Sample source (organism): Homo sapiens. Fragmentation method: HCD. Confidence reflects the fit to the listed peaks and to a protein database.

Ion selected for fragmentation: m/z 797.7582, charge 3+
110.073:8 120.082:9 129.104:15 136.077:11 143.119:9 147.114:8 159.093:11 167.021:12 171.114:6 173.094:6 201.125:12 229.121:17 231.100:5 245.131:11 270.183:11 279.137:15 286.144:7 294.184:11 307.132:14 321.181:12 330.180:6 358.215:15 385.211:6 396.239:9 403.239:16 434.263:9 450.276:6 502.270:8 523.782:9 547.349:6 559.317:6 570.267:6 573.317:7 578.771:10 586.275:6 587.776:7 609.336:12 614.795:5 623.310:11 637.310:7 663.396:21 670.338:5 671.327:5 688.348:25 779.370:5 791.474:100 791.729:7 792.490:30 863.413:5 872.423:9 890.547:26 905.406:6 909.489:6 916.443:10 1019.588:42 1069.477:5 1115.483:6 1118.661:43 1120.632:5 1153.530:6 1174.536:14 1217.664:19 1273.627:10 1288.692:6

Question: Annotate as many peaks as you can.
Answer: y1 147.114; y3 321.181; y4 434.263; y5 547.349; y7 791.474; y7²⁺ 396.239; y8 890.547; y9 1019.588; y10 1118.661; b2 173.094; b5 502.270; b6 688.348; b8 916.443; b12 1174.536; b12²⁺ 587.776; b13²⁺ 637.310; y1-H2O 129.104; b6-H2O 670.338; b6-NH3 671.327; b12-H2O²⁺ 578.771; LS internal 201.125; VE internal 229.121; PF internal 245.131; SNK internal 330.180; PFL internal 358.215; GVVE internal 385.211; immonium F 120.082; immonium W 159.093

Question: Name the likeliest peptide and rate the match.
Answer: ATSNKWPMGGSGVVEVPFLLSSK
ID confidence: 99%